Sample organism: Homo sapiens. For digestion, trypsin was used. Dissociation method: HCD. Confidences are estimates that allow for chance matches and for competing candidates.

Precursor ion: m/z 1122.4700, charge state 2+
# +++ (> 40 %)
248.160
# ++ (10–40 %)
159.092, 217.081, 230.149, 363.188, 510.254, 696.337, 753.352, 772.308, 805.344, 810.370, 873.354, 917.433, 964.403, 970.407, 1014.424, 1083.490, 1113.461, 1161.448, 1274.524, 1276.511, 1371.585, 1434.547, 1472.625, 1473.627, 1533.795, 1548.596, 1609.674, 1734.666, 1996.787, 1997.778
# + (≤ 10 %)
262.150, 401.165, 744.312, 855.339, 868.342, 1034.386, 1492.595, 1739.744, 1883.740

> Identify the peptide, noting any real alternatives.
SETTSEHTC[+57.0215]QLC[+57.0215]GGWFDTK, 99%

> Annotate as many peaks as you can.
Imm-W: 159.092
b2+: 217.081
y2-H2O+: 230.149
y2+: 248.160
y3+: 363.188
b4-H2O+: 401.165
y4+: 510.254
y5+: 696.337
a7+: 744.312
y6+: 753.352
b7+: 772.308
y13++: 805.344
y7+: 810.370
b8-H2O+: 855.339
b8+: 873.354
y8+: 970.407
y17++: 1014.424
y9+: 1083.490
precursor-H2O++: 1113.461
b10+: 1161.448
b11+: 1274.524
y11+: 1371.585
b12+: 1434.547
y12+: 1472.625
y12+ 13C: 1473.627
b14+: 1548.596
y13+: 1609.674
b15+: 1734.666
b17+: 1996.787
b17+ 13C: 1997.778

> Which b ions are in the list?
b2, b7, b8, b10, b11, b12, b14, b15 and b17.

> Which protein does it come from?
Zinc finger protein 644 (ZNF644, Q9H582), residues 1032 to 1050.

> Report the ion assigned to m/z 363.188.
The ion at m/z 363.188 is y3+, corresponding to the last 3 residues (DTK), charge 1+.